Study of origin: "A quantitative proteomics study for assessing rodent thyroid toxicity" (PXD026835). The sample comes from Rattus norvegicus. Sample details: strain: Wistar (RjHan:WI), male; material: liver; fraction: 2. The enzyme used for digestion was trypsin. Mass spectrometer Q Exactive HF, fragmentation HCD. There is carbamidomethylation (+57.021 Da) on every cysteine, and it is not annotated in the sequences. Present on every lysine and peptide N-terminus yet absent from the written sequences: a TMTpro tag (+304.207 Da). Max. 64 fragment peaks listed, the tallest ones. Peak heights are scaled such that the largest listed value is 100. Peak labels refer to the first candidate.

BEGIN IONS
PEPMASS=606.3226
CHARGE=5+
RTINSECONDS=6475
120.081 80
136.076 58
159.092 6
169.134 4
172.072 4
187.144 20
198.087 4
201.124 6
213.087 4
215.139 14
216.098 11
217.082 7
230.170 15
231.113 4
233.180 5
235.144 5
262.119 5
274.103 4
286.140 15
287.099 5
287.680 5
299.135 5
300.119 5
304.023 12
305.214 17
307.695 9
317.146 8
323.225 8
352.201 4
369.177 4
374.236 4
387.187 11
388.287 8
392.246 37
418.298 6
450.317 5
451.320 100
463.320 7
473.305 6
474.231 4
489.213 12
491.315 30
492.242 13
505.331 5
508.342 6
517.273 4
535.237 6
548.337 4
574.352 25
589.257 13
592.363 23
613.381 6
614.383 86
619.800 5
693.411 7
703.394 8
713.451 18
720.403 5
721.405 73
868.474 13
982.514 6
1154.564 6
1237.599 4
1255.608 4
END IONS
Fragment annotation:
m/z 451.320: y1
m/z 614.383: y2
m/z 307.695: y2^2
m/z 713.451: y3
m/z 392.246: b1
m/z 491.315: b2
m/z 592.363: b3
m/z 721.405: b4
m/z 868.474: b5
m/z 982.514: b6
m/z 1154.564: b8
m/z 1255.608: b9
m/z 473.305: b2-H2O
m/z 574.352: b3-H2O
m/z 703.394: b4-H2O
m/z 1237.599: b9-H2O
m/z 463.320: a2
m/z 693.411: a4
m/z 172.072: int NG
m/z 187.144: int TI-CO
m/z 198.087: int TN-H2O
m/z 201.124: int VT
m/z 215.139: int TI
m/z 216.098: int TN
m/z 217.082: int DT
m/z 262.119: int FN
m/z 274.103: int GDT
m/z 286.140: int LGD
m/z 287.099: int NGD
m/z 299.135: int TNT-H2O
m/z 317.146: int TNT
m/z 387.187: int GDTI
m/z 120.081: Imm-F
m/z 136.076: Imm-Y
m/z 305.214: cleaved tag
Assignment: SVTEFNGDTITNTMTLGDIVYK, probability 0.99
Bond coverage: 11 of 21; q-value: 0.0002; Neutral mass: 3026.577 Da